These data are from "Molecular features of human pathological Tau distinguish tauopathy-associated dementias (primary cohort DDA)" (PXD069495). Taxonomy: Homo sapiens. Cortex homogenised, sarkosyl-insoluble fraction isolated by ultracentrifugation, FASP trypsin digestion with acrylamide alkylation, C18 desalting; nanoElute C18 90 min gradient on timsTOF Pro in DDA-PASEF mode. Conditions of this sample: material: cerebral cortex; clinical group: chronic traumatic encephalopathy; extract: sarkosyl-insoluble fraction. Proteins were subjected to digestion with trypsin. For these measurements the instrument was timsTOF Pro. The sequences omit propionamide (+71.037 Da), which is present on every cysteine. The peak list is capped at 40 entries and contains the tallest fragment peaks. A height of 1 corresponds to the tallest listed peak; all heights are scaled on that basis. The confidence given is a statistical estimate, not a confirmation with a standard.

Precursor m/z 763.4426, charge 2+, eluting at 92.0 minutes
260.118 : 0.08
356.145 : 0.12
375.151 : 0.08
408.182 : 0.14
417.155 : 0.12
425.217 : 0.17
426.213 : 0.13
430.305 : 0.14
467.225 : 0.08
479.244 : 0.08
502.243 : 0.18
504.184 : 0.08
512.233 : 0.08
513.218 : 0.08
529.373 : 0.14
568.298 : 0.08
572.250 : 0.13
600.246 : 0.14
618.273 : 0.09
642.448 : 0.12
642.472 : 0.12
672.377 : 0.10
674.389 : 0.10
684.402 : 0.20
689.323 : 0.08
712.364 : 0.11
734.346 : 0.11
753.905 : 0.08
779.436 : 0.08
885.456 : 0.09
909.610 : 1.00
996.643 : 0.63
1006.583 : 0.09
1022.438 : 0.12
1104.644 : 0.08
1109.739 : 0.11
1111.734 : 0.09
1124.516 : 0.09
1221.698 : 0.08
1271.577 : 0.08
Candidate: AGNCLSPAVIVGLLK
How sure: good
Modifications: only the fixed ones
Molecular formula: C68H120N18O19S
Mass error: +0.6 ppm
Share of listed intensity explained: 45%
Protein match: D-3-phosphoglycerate dehydrogenase (PHGDH, O43175)
Measured neutral mass: 1524.871 Da
Cleavage: one end was not made by the enzyme
Peak annotations: 430.305 [y4] | 529.373 [y5 +V] | 642.448 [y6 +I] | 909.610 [y9 +PAV] | 996.643 [y10 +S] | 1109.739 [y11 +L] | 417.155 [b4] | 512.233 [b5-H2O] | 513.218 [b5-NH3] | 600.246 [b6-NH3]